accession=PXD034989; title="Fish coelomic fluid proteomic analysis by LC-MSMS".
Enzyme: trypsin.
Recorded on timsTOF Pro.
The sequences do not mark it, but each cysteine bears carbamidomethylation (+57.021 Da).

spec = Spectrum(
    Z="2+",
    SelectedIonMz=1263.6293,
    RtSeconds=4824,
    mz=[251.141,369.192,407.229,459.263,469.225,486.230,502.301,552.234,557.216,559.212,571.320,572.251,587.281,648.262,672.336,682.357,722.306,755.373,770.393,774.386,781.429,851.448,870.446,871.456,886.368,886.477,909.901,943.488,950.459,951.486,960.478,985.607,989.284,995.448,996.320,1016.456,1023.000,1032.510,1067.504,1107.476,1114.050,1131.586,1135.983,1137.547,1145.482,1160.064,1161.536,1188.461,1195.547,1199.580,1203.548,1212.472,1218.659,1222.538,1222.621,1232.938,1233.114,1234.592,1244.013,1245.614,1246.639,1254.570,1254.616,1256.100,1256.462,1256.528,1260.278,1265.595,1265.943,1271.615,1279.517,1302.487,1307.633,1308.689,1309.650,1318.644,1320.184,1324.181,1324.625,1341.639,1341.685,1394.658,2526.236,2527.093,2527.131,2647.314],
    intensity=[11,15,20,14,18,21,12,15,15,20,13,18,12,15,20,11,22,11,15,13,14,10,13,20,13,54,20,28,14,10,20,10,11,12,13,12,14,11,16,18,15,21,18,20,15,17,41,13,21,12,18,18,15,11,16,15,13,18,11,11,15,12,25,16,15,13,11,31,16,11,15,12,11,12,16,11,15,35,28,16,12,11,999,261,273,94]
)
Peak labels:
459.263	y_4
1114.050	y_21++
486.230	b_4
672.336	b_6 +VS
886.477	b_8 +TI
943.488	b_9 +G
1131.586	b_11 +TS
755.373	b_7-H2O
1254.616	parent-H2O++
2526.236	parent
ID: GLEWVSTIGTSSSPISYSQSVQGR
Probability correct: 0.90
Modifications: none
Elemental formula: C109H172N30O39
Matched intensity: 41%
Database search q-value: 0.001
Order not fixed by the main ion series: G1-E3, V5-S6, T7-I8, T10-S11, S12-S20, V21-R24